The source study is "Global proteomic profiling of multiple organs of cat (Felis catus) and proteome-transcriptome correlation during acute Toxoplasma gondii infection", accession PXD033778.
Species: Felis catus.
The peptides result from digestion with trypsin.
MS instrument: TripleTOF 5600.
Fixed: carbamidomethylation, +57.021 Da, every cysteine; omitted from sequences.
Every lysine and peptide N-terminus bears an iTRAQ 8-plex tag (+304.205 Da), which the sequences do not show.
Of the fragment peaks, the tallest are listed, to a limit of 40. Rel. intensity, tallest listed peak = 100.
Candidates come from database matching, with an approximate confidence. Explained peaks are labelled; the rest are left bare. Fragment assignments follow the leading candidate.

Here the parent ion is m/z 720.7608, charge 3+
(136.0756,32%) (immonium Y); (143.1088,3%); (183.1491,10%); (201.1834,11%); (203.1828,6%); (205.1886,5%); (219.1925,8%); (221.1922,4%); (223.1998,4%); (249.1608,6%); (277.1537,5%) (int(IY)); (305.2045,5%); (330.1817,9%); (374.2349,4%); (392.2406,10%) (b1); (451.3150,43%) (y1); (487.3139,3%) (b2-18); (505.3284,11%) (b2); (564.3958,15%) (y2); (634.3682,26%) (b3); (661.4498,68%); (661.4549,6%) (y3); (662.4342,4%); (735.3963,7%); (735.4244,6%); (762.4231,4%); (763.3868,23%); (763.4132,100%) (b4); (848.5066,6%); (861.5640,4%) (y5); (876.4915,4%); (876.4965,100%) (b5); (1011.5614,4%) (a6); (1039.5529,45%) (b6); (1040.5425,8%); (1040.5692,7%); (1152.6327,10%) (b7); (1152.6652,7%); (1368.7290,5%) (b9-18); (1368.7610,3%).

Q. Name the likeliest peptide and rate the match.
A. SLEEIYLFSLPIK (firm)

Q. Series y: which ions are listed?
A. y1, y2, y3 and y5.